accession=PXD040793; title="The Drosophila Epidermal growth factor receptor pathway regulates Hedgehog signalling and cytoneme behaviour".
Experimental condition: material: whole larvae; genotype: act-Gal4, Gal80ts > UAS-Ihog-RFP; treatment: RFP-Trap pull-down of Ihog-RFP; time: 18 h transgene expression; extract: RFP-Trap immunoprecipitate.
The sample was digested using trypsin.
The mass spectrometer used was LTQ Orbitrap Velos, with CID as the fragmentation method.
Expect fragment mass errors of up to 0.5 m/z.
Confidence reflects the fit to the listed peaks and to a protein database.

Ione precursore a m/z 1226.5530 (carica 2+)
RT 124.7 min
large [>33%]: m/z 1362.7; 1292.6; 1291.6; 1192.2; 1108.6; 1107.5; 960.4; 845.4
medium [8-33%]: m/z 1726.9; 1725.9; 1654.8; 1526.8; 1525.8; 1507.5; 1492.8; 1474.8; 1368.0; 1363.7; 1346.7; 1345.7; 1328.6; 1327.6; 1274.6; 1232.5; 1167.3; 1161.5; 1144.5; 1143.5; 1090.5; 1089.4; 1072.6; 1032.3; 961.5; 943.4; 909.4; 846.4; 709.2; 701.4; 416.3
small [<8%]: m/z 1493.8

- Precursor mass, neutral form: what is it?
  Computed: 2451.091 Da. Method: (m/z − 1.00728) × 2.

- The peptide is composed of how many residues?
  Its length is 23 residues.

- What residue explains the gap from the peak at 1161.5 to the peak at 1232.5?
  Difference 71.0, in line with alanine (A) (residue mass 71.0).

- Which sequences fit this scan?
  TVAEYYAEYAALFDGSGNNPGDK
P(correct): 99%

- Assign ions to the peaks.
  416.3 [y4], 701.4 [y7], 845.4 [y9], 960.4 [y10], 1107.5 [y11], 1291.6 [y13], 1362.7 [y14], 1525.8 [y15], 1654.8 [y16], 1725.9 [y17], 1161.5 [b10], 1232.5 [b11], 1345.7 [b12], 1492.8 [b13], 943.4 [y10-NH3], 1089.4 [y11-H2O], 1274.6 [y13-NH3], 1167.3 [y22-H2O++], 709.2 [b6-H2O], 909.4 [b8-H2O], 1072.6 [b9-H2O], 1143.5 [b10-H2O], 1327.6 [b12-H2O], 1474.8 [b13-H2O], 1090.5 [b9 or y11-NH3], 846.4 [y9 M+1], 961.5 [y10 M+1], 1108.6 [y11 M+1], 1144.5 [b10-H2O M+1], 1292.6 [y13 M+1], 1328.6 [b12-H2O M+1], 1346.7 [b12 M+1], 1363.7 [y14 M+1], 1493.8 [b13 M+1], 1526.8 [y15 M+1], 1726.9 [y17 M+1]

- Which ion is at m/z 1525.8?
  The peak at m/z 1525.8 belongs to y15, i.e. the last 15 residues (YAALFDGSGNNPGDK), charge 1+.